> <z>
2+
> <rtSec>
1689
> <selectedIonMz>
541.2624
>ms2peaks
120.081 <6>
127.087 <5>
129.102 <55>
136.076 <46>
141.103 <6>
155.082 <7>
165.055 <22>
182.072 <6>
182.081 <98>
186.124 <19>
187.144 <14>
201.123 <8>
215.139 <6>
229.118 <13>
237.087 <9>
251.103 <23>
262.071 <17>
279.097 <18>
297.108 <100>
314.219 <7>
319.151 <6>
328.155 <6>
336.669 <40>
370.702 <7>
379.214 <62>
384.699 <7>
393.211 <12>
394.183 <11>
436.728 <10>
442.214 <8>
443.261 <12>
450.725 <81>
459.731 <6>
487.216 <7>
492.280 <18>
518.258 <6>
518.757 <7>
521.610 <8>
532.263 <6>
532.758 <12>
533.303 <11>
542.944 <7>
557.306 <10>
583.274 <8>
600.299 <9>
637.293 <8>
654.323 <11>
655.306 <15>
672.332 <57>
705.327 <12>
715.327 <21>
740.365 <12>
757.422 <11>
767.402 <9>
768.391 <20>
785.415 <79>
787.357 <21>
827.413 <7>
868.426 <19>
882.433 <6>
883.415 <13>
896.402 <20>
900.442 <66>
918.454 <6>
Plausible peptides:
* GKKENDIDY (0.99)
PTMs: none; Theoretical neutral mass: 1080.5088 Da; Precursor error: +1.4 ppm; Intensity explained: 63%; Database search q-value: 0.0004; Order not fixed by the main ion series: G1-K2
Fragment matches: 136.076 (Y immonium); 182.081 (y1); 186.124 (b2); 201.123 (internal-DI-28); 229.118 (internal-DI); 279.097 (y2-18); 297.108 (y2); 314.219 (b3); 328.155 (b6-17^2); 336.669 (b6^2); 384.699 (b7-17^2); 393.211 (b7^2); 442.214 (b8-17^2); 443.261 (b4); 450.725 (b8^2); 487.216 (internal-KEND); 557.306 (b5); 654.323 (b6-18); 655.306 (b6-17); 672.332 (b6); 757.422 (a7); 767.402 (b7-18); 768.391 (b7-17); 785.415 (b7); 882.433 (b8-18); 883.415 (b8-17); 896.402 (y7); 900.442 (b8)

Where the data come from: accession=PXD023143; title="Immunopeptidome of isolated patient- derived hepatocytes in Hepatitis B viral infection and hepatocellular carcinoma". Sample from Homo sapiens. Sample conditions: extract: HLA-I bound peptides (immunoprecipitation). Which protease was used? None; the peptides were measured undigested. Mass spectrometer: Orbitrap Fusion Lumos. Fragmentation method: HCD.